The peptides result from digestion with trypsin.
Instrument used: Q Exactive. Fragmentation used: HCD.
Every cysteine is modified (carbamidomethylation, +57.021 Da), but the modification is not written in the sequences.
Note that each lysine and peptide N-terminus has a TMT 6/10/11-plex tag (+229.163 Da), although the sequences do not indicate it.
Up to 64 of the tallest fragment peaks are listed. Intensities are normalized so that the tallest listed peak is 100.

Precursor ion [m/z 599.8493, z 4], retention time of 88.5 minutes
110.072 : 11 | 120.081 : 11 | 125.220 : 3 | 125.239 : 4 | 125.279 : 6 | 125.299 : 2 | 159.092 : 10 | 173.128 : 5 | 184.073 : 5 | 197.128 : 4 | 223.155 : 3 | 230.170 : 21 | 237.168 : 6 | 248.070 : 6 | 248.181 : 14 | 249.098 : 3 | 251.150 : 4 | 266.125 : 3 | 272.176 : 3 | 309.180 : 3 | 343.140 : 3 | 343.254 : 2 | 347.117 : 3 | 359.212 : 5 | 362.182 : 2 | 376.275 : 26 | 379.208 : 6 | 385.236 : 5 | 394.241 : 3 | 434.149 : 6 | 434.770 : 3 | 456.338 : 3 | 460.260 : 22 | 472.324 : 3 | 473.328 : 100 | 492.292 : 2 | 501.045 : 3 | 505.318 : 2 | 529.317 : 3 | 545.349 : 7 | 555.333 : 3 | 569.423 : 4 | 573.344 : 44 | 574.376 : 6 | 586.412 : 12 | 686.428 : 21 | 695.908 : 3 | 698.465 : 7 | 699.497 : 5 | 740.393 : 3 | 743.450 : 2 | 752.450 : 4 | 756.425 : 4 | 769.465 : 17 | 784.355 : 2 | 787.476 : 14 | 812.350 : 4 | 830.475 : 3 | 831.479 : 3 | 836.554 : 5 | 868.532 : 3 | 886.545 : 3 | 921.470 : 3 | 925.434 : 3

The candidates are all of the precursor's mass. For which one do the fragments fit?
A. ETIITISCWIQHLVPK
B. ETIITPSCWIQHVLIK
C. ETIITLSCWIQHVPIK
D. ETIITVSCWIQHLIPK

Answer: D (ETIITVSCWIQHLIPK).

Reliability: almost certain
Peaks accounted for:
* 110.072 = immonium H
* 159.092 = immonium W
* 223.155 = int. HL-28
* 230.170 = cleaved tag
* 237.168 = y2(2+)
* 248.070 = int. SC
* 251.150 = int. HL
* 266.125 = int. QH
* 347.117 = int. CW
* 359.212 = b1
* 376.275 = y1
* 379.208 = int. IQH
* 434.149 = int. SCW
* 460.260 = b2
* 473.328 = y2
* 492.292 = int. IQHL
* 545.349 = a3
* 555.333 = b3-18
* 573.344 = b3
* 586.412 = y3
* 686.428 = b4
* 699.497 = y4
* 769.465 = b5-18
* 787.476 = b5
* 836.554 = y5
* 868.532 = b6-18
* 886.545 = b6